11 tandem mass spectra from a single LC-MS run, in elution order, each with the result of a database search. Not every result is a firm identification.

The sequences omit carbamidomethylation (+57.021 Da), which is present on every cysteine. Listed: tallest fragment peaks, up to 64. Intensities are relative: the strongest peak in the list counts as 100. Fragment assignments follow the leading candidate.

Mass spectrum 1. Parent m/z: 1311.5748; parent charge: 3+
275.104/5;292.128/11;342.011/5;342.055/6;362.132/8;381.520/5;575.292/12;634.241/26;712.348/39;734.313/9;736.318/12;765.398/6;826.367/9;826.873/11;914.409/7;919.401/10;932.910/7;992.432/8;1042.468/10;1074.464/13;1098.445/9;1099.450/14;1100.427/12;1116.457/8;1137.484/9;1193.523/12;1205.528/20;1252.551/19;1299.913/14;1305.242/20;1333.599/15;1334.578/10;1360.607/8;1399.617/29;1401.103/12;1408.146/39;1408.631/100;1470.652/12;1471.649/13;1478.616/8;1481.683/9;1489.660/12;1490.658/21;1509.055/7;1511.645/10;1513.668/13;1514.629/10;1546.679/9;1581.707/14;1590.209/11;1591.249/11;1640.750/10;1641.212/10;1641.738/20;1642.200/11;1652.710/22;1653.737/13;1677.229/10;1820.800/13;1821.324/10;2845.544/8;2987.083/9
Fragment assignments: [(1408.631, "y_23++"), (712.348, "y_6+"), (1399.617, "y_23-H2O++"), (634.241, "b_6-NH3+"), (1305.242, "parent-H2O+++"), (1205.528, "y_10+"), (1252.551, "y_20++"), (1099.450, "b_10-NH3+"), (1471.649, "y_12+"), (1820.800, "y_31++"), (1193.523, "y_19-NH3++"), (575.292, "y_5+"), (736.318, "y_12++"), (292.128, "b_2+"), (919.401, "y_15-H2O++"), (1511.645, "b_14-H2O+"), (1042.468, "y_9+"), (1641.212, "y_27++"), (1334.578, "y_11+"), (734.313, "b_7-H2O+"), (1098.445, "b_10-H2O+"), (1116.457, "b_10+"), (362.132, "b_3-NH3+"), (992.432, "y_16++"), (914.409, "y_8+"), (275.104, "b_2-NH3+")]
Putative peptide: QYSSNATSNYPSQTQQYQQQQHQ[+0.9840]YQSDHSNAQR at M+1
Reliability: low, 40%
Other possibilities: QYSSNATSNYPSQTQQYQQQQHQYQSDHSNAQR at M+2 [very low, 10%]; QYSSNATSNYPSQTQQYQ[+0.9840]QQQHQYQSDHSNAQR at M+1 [very low, 10%]; QYSSNATSNYPSQTQQYQQ[+0.9840]QQHQYQSDHSNAQR at M+1 [very low, 10%]
The extra dalton could be deamidation or an isotope peak.

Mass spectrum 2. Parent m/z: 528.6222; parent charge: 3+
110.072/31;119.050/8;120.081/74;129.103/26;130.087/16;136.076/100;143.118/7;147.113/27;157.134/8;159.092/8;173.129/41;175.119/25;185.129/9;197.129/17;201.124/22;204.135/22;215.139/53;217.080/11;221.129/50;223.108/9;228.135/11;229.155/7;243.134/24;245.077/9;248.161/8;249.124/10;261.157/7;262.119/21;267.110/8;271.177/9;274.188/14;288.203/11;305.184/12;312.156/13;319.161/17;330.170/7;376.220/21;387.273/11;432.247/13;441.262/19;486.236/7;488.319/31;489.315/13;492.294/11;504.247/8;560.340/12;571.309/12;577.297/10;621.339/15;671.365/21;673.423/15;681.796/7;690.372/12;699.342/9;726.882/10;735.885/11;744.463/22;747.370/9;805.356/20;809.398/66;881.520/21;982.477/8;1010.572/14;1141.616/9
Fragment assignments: [(215.139, "a_2+"), (110.072, "Imm-H"), (147.113, "y_1+"), (129.103, "y_1-H2O+"), (243.134, "b_2+"), (744.463, "y_8+"), (376.220, "y_4+"), (881.520, "y_9+"), (671.365, "y_13++"), (441.262, "y_9++"), (130.087, "y_1-NH3+"), (673.423, "y_7+"), (1010.572, "y_10+"), (312.156, "b_3-H2O+"), (571.309, "y_11++"), (305.184, "y_3+"), (560.340, "y_6+"), (735.885, "y_14++"), (726.882, "y_14-H2O++"), (1141.616, "y_11+"), (504.247, "b_9-NH3++"), (248.161, "y_2+"), (330.170, "b_3+")]
Putative peptide: IQ[+0.9840]SLMEHALAIAGTK
Reliability: very high, 99%
Other possibilities: none
Formula: C69H118N18O22S; Calculated mass: 1582.8389 Da; Bond coverage: 13 of 14

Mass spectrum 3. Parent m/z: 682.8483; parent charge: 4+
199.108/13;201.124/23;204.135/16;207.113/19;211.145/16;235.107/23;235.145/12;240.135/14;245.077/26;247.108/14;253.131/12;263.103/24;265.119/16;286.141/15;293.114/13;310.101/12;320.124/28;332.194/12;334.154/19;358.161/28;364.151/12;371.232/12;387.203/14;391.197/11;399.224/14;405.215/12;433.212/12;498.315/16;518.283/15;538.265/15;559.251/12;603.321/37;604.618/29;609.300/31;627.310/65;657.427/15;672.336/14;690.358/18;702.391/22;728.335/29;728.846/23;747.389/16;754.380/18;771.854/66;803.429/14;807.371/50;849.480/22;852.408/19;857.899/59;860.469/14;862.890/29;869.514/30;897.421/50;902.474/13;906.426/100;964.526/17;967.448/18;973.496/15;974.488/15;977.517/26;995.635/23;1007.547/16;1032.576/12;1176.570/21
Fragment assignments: [(609.300, "y_5+"), (852.408, "y_7+"), (754.380, "b_7+"), (964.526, "b_9+"), (538.265, "y_4+"), (391.197, "y_3+")]
Putative peptide: VSYGHPLPITQEQVPLN[+0.9840]GWAFESR at M+2
Reliability: low, 45%
Other possibilities: VSYGHPLPITQEQ[+0.9840]VPLNGWAFESR at M+2 [very low, 20%]; VSYGHPLPITQ[+0.9840]EQVPLNGWAFESR at M+2 [very low, 15%]

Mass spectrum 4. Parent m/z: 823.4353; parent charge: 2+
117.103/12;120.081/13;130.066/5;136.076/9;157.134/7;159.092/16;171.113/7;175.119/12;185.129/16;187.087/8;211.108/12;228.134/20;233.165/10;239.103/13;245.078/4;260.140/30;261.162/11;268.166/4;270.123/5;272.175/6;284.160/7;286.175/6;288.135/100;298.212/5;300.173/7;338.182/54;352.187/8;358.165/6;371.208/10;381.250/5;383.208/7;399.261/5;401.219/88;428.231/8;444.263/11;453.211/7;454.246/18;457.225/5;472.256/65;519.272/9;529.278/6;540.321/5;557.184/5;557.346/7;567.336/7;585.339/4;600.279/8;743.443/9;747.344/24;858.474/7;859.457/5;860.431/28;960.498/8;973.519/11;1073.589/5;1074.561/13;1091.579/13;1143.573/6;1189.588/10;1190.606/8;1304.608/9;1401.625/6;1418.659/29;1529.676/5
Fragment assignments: [(120.081, "Imm-F"), (175.119, "y_1+"), (261.162, "b_2+"), (233.165, "a_2+"), (743.443, "y_7+"), (858.474, "y_8+"), (1143.573, "y_11+")]
Putative peptide: FLLENGNN[+0.9840]GLLLGDR
Reliability: low, 60%
Other possibilities: none

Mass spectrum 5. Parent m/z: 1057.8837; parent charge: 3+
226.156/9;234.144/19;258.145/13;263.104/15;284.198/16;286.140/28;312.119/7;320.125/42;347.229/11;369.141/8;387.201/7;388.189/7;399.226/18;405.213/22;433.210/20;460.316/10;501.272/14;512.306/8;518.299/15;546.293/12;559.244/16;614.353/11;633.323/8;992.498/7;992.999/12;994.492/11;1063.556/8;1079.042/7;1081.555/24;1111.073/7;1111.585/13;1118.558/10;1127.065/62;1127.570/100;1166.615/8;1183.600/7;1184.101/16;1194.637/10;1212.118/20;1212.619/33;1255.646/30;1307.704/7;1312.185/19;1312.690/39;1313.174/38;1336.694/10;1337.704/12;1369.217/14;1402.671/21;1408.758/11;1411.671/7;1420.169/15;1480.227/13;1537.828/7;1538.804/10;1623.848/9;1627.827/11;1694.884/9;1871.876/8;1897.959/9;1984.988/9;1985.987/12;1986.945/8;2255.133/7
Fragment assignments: [(1212.619, "b_22++ M+1"), (1402.671, "y_12+"), (1212.118, "b_22++"), (992.999, "y_17++"), (1985.987, "y_17+ M+1"), (1627.827, "y_14+"), (1984.988, "y_17+"), (633.323, "y_5+")]
Putative peptide: VIGSTEESVHFLMLPKPDESLIDETVER at M+1
Reliability: very low, 30%
Other possibilities: IGSFAEPSSVSFSSKEALSFPHLHLRGQR [very low, 25%]
More than one peptide fits the precursor and some of the fragments.

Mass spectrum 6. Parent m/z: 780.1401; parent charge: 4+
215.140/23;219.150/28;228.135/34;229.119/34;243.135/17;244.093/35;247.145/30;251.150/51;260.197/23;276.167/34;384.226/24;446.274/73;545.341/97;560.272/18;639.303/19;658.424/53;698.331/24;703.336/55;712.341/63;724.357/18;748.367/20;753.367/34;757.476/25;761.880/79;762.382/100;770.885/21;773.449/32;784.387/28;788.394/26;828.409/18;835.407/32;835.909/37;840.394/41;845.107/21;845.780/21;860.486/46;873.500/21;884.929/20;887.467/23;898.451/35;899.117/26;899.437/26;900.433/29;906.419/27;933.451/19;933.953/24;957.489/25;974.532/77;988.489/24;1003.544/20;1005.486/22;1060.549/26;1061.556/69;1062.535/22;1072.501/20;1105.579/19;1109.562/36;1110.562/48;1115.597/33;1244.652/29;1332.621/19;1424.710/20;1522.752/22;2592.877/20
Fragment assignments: [(762.382, "b_13++ M+1"), (545.341, "y_5+"), (761.880, "b_13++"), (974.532, "y_9+"), (446.274, "y_4+"), (712.341, "b_12++"), (703.336, "b_12-H2O++"), (658.424, "y_6+"), (251.150, "b_2+"), (860.486, "y_8+"), (835.909, "b_14++ M+1"), (244.093, "internal DQ"), (753.367, "b_13-NH3++"), (229.119, "internal DI"), (276.167, "y_2+"), (228.135, "internal QV"), (835.407, "b_14++"), (773.449, "y_7+"), (247.145, "internal VF"), (219.150, "internal VF-CO"), (957.489, "y_9-NH3+"), (988.489, "b_8+"), (933.953, "b_16-NH3++"), (215.140, "internal IT"), (1522.752, "b_13+"), (1424.710, "y_25-H2O++"), (884.929, "b_15++"), (1105.579, "y_10+"), (639.303, "b_11-H2O++"), (933.451, "b_16-H2O++"), (724.357, "y_13++")]
Putative peptide: LHTWLAEHGYSQVFVDQMNSDIVGITR at M+1
Reliability: high, 95%
Other possibilities: none
Formula: C139H210N38O42S; Calculated mass: 3115.5186 Da; Bond coverage: 14 of 26

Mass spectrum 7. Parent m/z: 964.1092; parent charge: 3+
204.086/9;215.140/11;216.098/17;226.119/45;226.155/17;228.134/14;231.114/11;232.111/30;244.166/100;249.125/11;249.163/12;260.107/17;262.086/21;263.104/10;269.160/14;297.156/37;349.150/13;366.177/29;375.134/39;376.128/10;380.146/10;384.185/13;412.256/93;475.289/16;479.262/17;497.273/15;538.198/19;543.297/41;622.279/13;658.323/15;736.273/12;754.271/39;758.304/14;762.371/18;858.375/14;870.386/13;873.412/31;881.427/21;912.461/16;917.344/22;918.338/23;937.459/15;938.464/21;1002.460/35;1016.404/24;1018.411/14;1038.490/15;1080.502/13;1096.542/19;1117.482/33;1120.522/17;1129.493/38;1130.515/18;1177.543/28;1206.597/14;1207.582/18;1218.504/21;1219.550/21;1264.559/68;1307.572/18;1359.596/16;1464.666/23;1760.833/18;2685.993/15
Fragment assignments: [(244.166, "y_2+"), (412.256, "y_4+"), (1264.559, "y_11+"), (226.119, "internal PAG"), (543.297, "y_5+"), (375.134, "b_3+"), (754.271, "b_6+"), (1129.493, "b_9+"), (297.156, "internal PAGA"), (1002.460, "y_9+"), (1117.482, "y_10+"), (873.412, "y_8+"), (232.111, "a_2+"), (1016.404, "b_8+"), (1464.666, "y_13+"), (917.344, "b_7+"), (538.198, "b_4+"), (1760.833, "y_17+"), (226.155, "y_2-H2O+"), (216.098, "internal SQ"), (260.107, "b_2+"), (658.323, "y_6+"), (937.459, "y_18++"), (497.273, "internal PAGASI"), (384.185, "internal PAGAS"), (263.104, "internal FD"), (380.146, "internal DYT")]
Putative peptide: CVDYTDYVLPAGASIFDESQDMPAPK at M+1
Reliability: very high, 99%
Other possibilities: none
Formula: C127H189N29O44S2; Calculated mass: 2888.2885 Da; Bond coverage: 16 of 25

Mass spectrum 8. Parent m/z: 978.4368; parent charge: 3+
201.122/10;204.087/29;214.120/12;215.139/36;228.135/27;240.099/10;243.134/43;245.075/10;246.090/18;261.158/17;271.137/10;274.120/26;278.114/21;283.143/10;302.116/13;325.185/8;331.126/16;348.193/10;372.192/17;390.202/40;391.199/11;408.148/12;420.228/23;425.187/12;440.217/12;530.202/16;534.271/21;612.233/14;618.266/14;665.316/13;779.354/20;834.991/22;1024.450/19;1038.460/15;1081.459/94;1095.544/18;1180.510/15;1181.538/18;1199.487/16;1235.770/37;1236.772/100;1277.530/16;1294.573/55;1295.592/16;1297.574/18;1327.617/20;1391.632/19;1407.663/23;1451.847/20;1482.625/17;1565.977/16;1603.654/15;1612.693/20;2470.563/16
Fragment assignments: [(1081.459, "y_9+"), (1294.573, "y_11+"), (274.120, "a_2+"), (420.228, "y_3+"), (1407.663, "y_12+"), (534.271, "y_4+"), (779.354, "y_6+"), (1024.450, "y_8+"), (1277.530, "y_11-NH3+"), (530.202, "b_5+"), (612.233, "b_6-NH3+"), (302.116, "b_2+"), (665.316, "y_5+")]
Putative peptide: DWGNGVDEEFYNVLNVGNMNMNCLK at M+1
Reliability: high, 85%
Other possibilities: none
Formula: C125H186N34O42S3; Calculated mass: 2931.2626 Da; Bond coverage: 10 of 24

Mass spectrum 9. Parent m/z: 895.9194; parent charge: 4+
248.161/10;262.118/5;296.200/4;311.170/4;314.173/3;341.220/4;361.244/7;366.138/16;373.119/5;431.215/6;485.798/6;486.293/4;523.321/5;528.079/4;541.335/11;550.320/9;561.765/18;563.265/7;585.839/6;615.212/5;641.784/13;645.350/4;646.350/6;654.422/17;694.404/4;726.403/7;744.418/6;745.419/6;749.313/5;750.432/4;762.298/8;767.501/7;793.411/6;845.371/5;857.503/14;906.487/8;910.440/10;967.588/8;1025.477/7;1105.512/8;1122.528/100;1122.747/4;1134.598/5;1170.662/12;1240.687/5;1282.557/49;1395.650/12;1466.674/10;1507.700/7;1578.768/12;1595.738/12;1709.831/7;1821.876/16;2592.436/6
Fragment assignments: [(1122.528, "b_9+"), (1282.557, "b_10+"), (561.765, "b_9++"), (641.784, "b_10++"), (1595.738, "y_14+"), (1105.512, "b_9-NH3+"), (615.212, "internal PDCNQ")]
Putative peptide: FILRGYCPDCNQVFVDETSTQNHKQNSGHK at M+1
Reliability: low, 55%
Other possibilities: none

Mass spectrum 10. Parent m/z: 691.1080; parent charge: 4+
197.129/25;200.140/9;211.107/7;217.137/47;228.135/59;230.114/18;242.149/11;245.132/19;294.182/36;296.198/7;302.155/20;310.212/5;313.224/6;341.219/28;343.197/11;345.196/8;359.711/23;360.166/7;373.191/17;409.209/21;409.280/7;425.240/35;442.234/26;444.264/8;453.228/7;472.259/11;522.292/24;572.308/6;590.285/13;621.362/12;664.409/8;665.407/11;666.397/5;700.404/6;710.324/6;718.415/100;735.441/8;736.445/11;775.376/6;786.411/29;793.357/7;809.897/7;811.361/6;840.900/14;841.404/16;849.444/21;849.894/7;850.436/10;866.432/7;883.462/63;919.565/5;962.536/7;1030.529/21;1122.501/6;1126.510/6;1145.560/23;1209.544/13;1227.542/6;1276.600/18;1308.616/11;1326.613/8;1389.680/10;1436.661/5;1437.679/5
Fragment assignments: [(718.415, "y_6+"), (228.135, "internal GAV"), (217.137, "a_2+"), (294.182, "y_2+"), (425.240, "internal PVID"), (341.219, "internal LGAV"), (522.292, "y_4+"), (359.711, "y_6++"), (409.209, "y_3+"), (302.155, "b_3+"), (245.132, "b_2+"), (373.191, "b_4+"), (841.404, "b_17-H2O++ M+1"), (840.900, "b_17-H2O++"), (621.362, "y_5+"), (242.149, "internal LGA"), (472.259, "b_5+"), (444.264, "a_5+"), (345.196, "a_4+"), (962.536, "y_8+"), (700.404, "y_6-H2O+"), (572.308, "internal PVIDF"), (310.212, "internal PVI")]
Putative peptide: MLGAVSDTLTDAGHDLTVLMPVIDFK at M+2
Reliability: very high, 99%
Other possibilities: none
Formula: C122H199N29O39S2; Calculated mass: 2758.3921 Da; Bond coverage: 10 of 25

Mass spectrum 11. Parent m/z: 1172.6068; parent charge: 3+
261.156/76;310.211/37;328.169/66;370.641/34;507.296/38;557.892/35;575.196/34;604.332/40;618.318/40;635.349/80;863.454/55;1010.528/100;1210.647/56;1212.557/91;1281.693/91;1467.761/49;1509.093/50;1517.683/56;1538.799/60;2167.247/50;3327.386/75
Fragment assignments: [(1010.528, "y_9+"), (1281.693, "y_12+"), (635.349, "y_6+"), (261.156, "y_2+"), (1538.799, "y_15+"), (1210.647, "y_11+"), (863.454, "y_8+"), (1467.761, "y_14+"), (618.318, "b_6+"), (507.296, "y_4+"), (310.211, "internal PLV")]
Putative peptide: NATAFLVANSVNTSDYPLVAGQ[+0.9840]ASIFLDGAFVNK
Reliability: low, 50%
Other possibilities: NATAFLVANSVNTSDYPLVAGQASIFLDGAFVNK at M+1 [low, 40%]
The extra dalton could be deamidation or an isotope peak.

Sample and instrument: Peptides were generated by digestion with trypsin. Spectra were acquired by HCD fragmentation.